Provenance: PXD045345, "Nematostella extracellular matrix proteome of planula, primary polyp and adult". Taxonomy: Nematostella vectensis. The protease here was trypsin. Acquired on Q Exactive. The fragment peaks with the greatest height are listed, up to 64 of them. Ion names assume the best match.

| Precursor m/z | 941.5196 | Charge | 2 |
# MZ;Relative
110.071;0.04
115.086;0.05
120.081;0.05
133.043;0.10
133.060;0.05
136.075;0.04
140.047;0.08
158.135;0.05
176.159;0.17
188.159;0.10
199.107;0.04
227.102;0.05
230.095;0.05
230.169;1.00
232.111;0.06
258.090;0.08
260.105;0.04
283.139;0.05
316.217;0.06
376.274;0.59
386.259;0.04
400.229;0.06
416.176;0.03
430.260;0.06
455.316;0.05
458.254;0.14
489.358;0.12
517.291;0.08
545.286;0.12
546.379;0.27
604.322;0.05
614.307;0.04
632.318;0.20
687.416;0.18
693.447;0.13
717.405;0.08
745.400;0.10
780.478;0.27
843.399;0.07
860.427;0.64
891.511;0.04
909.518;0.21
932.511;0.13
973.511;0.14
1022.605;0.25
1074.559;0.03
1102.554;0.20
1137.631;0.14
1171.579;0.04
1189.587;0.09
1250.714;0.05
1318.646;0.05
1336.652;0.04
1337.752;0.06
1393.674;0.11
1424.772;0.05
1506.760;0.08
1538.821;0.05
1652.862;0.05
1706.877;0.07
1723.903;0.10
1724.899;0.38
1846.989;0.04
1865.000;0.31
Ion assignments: 376.274 [y1 +K[+229.1629]]; 489.358 [y2 +I]; 546.379 [y3 +G]; 693.447 [y4 +F]; 780.478 [y5 +S]; 909.518 [y6 +E]; 1022.605 [y7 +I]; 1137.631 [y8 +D]; 1250.714 [y9 +I]; 1337.752 [y10 +S]; 1424.772 [y11 +S]; 1538.821 [y12 +N]; 458.254 [b2 +[+229.1629]-NN]; 545.286 [b3 +S]; 632.318 [b4 +S]; 745.400 [b5 +I]; 860.427 [b6 +D]; 973.511 [b7 +I]; 1102.554 [b8 +E]; 1189.587 [b9 +S]; 1336.652 [b10 +F]; 1393.674 [b11 +G]; 1506.760 [b12 +I]; 891.511 [y6-H2O]; 614.307 [b4-H2O]; 843.399 [b6-NH3]; 1171.579 [b9-H2O]; 1318.646 [b10-H2O]; 316.217 [a1]; 430.260 [a2]; 517.291 [a3]; 604.322 [a4]; 717.405 [a5]; 1074.559 [a8]; 932.511 [p-H2O²⁺]; 120.081 [F immonium]; 230.169 [tag ion]
Plausible peptides:
#1 [+229.1629]-NNSSIDIESFGIK[+229.1629] (0.99)
PTMs: a TMT 6/10/11-plex tag on the N-terminus and a TMT 6/10/11-plex tag on K13 | Calculated monoisotopic mass: 1881.0249 Da | Mass error: -0.2 ppm | Share of listed intensity explained: 71% | From protein: Arrestin C-terminal-like domain-containing protein (NEMVEDRAFT_v1g232863, A7S8A9) | Position in protein: 160-172 | Taxon: Nematostella vectensis | Measured neutral mass: 1881.025 Da | Residues whose order the peaks leave open: none